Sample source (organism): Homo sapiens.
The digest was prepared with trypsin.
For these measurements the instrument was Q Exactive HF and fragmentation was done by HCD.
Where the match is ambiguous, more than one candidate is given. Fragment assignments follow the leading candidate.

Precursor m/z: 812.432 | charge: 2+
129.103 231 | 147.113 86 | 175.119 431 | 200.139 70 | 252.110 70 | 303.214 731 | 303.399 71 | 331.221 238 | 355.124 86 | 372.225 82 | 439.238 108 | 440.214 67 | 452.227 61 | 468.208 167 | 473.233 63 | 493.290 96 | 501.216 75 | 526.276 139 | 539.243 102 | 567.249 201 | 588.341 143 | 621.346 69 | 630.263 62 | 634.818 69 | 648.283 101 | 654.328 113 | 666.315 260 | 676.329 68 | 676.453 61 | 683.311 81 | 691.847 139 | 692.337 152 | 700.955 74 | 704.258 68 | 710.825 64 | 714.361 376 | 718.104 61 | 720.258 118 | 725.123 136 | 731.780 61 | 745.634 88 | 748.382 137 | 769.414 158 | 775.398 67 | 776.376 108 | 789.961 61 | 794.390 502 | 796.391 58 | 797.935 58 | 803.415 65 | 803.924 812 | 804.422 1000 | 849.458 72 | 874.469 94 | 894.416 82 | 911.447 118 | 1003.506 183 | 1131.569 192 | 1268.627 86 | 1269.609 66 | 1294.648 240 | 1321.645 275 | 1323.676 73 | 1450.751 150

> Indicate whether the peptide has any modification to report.
None.

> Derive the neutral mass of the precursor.
1622.849 Da, the result of (m/z minus 1.00728) times 2.

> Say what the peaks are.
175.119 [y_1 +R], 303.214 [y_2 +K], 676.329 [y_5 +EED], 775.398 [y_6 +V], 874.469 [y_7 +V], 1003.506 [y_8 +E], 1131.569 [y_9 +Q], 1268.627 [y_10 +H], 634.818 [y_10(2+)], 691.847 [y_11(2+) +N], 748.382 [y_12(2+) +L], 493.290 [b_4], 621.346 [b_5 +Q], 849.458 [b_7 +EV], 1321.645 [b_11], 803.924 [parent-NH3(2+)], 804.422 [parent-NH3(2+) 13C]

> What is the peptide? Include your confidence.
KLNHQEVVEEDKR
Confidence: very high, 99%

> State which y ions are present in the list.
y1, y2, y5, y6, y7, y8, y9, y10, y11 and y12.